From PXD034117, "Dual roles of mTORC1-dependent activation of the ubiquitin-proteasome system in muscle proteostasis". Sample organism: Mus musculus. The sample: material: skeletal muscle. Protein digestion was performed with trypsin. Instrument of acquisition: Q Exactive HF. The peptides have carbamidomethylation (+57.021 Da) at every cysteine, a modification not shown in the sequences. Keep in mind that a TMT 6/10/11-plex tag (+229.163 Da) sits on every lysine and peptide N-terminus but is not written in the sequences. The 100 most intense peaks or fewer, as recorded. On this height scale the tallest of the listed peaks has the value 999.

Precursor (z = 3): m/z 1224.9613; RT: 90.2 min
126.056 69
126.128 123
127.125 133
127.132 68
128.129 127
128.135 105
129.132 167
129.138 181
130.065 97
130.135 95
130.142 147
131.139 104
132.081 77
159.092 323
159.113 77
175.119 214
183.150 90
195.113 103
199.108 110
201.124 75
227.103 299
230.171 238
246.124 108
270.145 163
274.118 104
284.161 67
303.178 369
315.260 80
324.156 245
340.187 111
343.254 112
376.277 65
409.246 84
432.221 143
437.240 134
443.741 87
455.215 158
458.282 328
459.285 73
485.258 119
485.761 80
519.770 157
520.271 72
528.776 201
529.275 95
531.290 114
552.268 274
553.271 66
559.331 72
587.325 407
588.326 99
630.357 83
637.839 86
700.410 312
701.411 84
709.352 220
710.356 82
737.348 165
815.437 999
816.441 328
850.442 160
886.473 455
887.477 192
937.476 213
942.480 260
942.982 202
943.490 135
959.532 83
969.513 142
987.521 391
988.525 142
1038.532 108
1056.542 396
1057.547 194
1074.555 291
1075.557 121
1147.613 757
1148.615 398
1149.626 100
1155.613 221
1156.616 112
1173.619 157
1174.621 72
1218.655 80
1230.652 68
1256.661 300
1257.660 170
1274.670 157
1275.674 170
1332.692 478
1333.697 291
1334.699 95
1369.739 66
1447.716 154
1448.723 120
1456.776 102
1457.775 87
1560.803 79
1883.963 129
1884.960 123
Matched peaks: 175.119 = y1 +R, 303.178 = y2 +Q, 432.221 = y3 +E, 531.290 = y4 +V, 630.357 = y5 +V, 850.442 = y7 +GY, 937.476 = y8 +S, 1147.613 = y10 +PL, 1218.655 = y11 +A, 1275.674 = y12 +G, 1332.692 = y13 +G, 1447.716 = y14 +D, 1560.803 = y15 +L, 1883.963 = y18 +PPE, 942.480 = y18^2+, 343.254 = b1 +I, 458.282 = b2 +D, 587.325 = b3 +E, 700.410 = b4 +I, 815.437 = b5 +D, 886.473 = b6 +A, 987.521 = b7 +T, 1074.555 = b8 +S, 1173.619 = b9 +V, 1274.670 = b10 +T, 969.513 = b7-18, 1056.542 = b8-18, 1155.613 = b9-18, 1256.661 = b10-18, 1369.739 = b11-18, 1456.776 = b12-18, 315.260 = a1, 559.331 = a3, 959.532 = a7, 195.113 = int(PP), 199.108 = int(EP-28), 201.124 = int(VT), 227.103 = int(EP), 246.124 = int(SW-28), 274.118 = int(SW), 324.156 = int(EPP), 340.187 = int(PEL), 437.240 = int(PPEL), 455.215 = int(PELD), 552.268 = int(PPELD), 159.092 = imm(W), 230.171 = tag ion, 126.128 = reporter, 127.125 = reporter, 127.132 = reporter, 128.129 = reporter, 128.135 = reporter, 129.132 = reporter, 129.138 = reporter, 130.135 = reporter, 130.142 = reporter, 131.139 = reporter, 459.285 = b2 M+1, 553.271 = int(PPELD) M+1, 588.326 = b3 M+1, 701.411 = b4 M+1, 816.441 = b5 M+1, 887.477 = b6 M+1, 942.982 = y18^2+ M+1, 943.490 = y18^2+ M+2, 988.525 = b7 M+1, 1057.547 = b8-18 M+1, 1075.557 = b8 M+1, 1148.615 = y10 M+1, 1149.626 = y10 M+2, 1156.616 = b9-18 M+1, 1174.621 = b9 M+1, 1257.660 = b10-18 M+1, 1333.697 = y13 M+1, 1334.699 = y13 M+2, 1448.723 = y14 M+1, 1457.775 = b12-18 M+1, 1884.960 = y18 M+1
Proposed sequence: IDEIDATSVTISWEPPELDGGAPLSGYVVEQR
P(correct): 0.99
Formula: C160[13C]4H255N38[15N]O56 | Theoretical neutral mass: 3671.8409 Da | Mass error: +5.7 ppm | Bonds covered: 24 of 31 | Source protein: Titin (Ttn, A2ASS6) | Location: 31630-31661 | Neutral mass: 3671.862 Da | Order taken from the database: I11-E14, P15-E17, P23-L24, G26-Y27